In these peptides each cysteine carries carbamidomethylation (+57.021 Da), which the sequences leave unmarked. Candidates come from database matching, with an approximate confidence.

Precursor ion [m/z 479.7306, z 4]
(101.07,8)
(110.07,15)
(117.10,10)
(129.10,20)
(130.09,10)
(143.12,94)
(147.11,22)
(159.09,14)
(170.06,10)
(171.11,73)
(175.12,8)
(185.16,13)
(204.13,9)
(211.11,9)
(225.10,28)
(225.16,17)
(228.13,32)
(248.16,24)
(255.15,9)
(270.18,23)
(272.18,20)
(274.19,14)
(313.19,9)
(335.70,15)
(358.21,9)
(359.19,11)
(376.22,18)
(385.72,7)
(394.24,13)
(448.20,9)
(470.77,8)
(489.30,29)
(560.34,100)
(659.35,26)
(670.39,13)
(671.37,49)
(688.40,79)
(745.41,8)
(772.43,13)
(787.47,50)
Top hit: SHPGPVVHISDNPMDEGK
Chance of being right: 60%
Precursor neutral mass: 1914.893 Da
Peak annotations:
(101.07,8) = unassigned
(110.07,15) = immonium H
(117.10,10) = unassigned
(129.10,20) = y(1)-H2O
(130.09,10) = y(1)-NH3
(143.12,94) = unassigned
(147.11,22) = y(1)
(159.09,14) = unassigned
(170.06,10) = unassigned
(171.11,73) = unassigned
(175.12,8) = unassigned
(185.16,13) = unassigned
(204.13,9) = y(2)
(211.11,9) = unassigned
(225.10,28) = b(2)
(225.16,17) = unassigned
(228.13,32) = unassigned
(248.16,24) = unassigned
(255.15,9) = unassigned
(270.18,23) = unassigned
(272.18,20) = unassigned
(274.19,14) = unassigned
(313.19,9) = unassigned
(335.70,15) = unassigned
(358.21,9) = unassigned
(359.19,11) = unassigned
(376.22,18) = unassigned
(385.72,7) = unassigned
(394.24,13) = unassigned
(448.20,9) = y(4)
(470.77,8) = unassigned
(489.30,29) = unassigned
(560.34,100) = unassigned
(659.35,26) = unassigned
(670.39,13) = unassigned
(671.37,49) = unassigned
(688.40,79) = unassigned
(745.41,8) = unassigned
(772.43,13) = unassigned
(787.47,50) = unassigned
Probably co-isolated: GLVQALQTK, charge 2, m/z 479.29; its peaks: 171.11 -> b(2); 248.16 -> y(2); 270.18 -> b(3); 376.22 -> y(3); 489.30 -> y(4); 560.34 -> y(5); 688.40 -> y(6); 787.47 -> y(7)

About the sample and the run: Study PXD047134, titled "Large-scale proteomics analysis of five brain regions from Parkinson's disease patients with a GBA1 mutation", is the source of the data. Species of origin: Homo sapiens. Experimental condition: material: brain tissue; clinical group: idiopathic Parkinson's disease. Proteolysis was carried out with trypsin. The spectra come from Q Exactive HF, and fragmentation was by HCD.